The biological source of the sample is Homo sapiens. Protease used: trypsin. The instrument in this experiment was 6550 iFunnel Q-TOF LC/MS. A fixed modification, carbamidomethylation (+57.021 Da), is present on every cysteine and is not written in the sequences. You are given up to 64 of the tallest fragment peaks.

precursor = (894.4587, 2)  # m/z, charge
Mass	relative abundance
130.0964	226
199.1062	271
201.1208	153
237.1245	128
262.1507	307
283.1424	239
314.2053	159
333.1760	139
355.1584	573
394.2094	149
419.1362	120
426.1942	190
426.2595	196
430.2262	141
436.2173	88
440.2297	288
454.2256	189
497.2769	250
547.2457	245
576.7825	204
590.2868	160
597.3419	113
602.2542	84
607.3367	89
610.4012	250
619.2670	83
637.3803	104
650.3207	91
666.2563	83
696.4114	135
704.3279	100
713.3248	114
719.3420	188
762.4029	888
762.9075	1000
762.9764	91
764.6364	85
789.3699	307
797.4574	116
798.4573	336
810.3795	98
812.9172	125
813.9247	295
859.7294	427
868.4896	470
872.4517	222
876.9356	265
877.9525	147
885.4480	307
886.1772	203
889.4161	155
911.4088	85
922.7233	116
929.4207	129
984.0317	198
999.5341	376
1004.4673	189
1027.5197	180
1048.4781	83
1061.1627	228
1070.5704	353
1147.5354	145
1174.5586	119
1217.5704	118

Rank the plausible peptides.
1. YTPEQVAMATVTALHR [99%]

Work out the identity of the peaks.
237.1245 -> a2; 355.1584 -> internal PEQ; 454.2256 -> internal PEQV; 597.3419 -> y5; 619.2670 -> b5; 696.4114 -> y6; 762.4029 -> y14(2+); 762.9075 -> y14(2+)+i; 789.3699 -> b7; 797.4574 -> y7; 812.9172 -> y15(2+); 868.4896 -> y8; 885.4480 -> parent-18(2+); 999.5341 -> y9; 1070.5704 -> y10